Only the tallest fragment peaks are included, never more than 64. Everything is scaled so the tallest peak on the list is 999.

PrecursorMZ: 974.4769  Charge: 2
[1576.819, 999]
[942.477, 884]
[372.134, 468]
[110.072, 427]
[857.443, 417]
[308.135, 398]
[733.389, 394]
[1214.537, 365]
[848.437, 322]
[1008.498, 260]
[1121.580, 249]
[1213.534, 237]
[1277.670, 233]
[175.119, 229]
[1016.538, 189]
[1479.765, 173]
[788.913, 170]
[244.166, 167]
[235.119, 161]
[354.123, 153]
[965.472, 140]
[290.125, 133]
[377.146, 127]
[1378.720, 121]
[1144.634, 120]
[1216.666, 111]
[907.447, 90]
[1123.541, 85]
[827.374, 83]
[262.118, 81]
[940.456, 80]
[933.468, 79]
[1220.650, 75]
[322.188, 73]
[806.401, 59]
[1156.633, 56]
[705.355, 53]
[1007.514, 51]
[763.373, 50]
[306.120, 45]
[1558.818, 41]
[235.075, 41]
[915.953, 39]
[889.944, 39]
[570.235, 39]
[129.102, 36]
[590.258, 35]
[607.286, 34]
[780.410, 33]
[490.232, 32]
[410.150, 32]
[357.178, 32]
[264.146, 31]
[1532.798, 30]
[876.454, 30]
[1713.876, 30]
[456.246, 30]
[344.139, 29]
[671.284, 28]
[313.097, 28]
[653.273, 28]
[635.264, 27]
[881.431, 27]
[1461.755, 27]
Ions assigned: 175.119 is y1 | 705.355 is y6 | 806.401 is y7 | 907.447 is y8 | 1008.498 is y9 | 1121.580 is y10 | 1220.650 is y11 | 1277.670 is y12 | 1378.720 is y13 | 1479.765 is y14 | 1576.819 is y15 | 788.913 is y15 2+ | 1713.876 is y16 | 857.443 is y16 2+ | 235.075 is b2 | 372.134 is b3 | 570.235 is b5 | 671.284 is b6 | 827.374 is b8 | 940.456 is b9 | 1461.755 is y14-H2O | 1558.818 is y15-H2O | 848.437 is y16-H2O 2+ | 308.135 is b3-CH4SO | 354.123 is b3-H2O | 607.286 is b6-CH4SO | 653.273 is b6-H2O | 763.373 is b8-CH4SO | 876.454 is b9-CH4SO | 344.139 is a3 | 942.477 is precursor-CH4SO 2+ | 965.472 is precursor-H2O 2+ | 235.119 is internal-HP | 357.178 is internal-QLD | 456.246 is internal-PTTGV | 110.072 is immonium H
Leading candidate: SM[+15.9949]HPTTGVITTTSSQLDR (very strong)
Mods: oxidation on M2 | Chemical formula: C79H134N24O31S | Calculated monoisotopic mass: 1946.9368 Da | Precursor mass error: +1.3 ppm | Backbone bonds with an ion: 12 of 17 | From protein: Desmocollin-2 (DSC2, Q02487) | Species: Homo sapiens | Order not fixed by the main ion series: S1-M2, S13-D17

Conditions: This sample is of Homo sapiens origin. Experimental condition: material: saliva; clinical group: healthy; fraction: 1. Fragmented using HCD.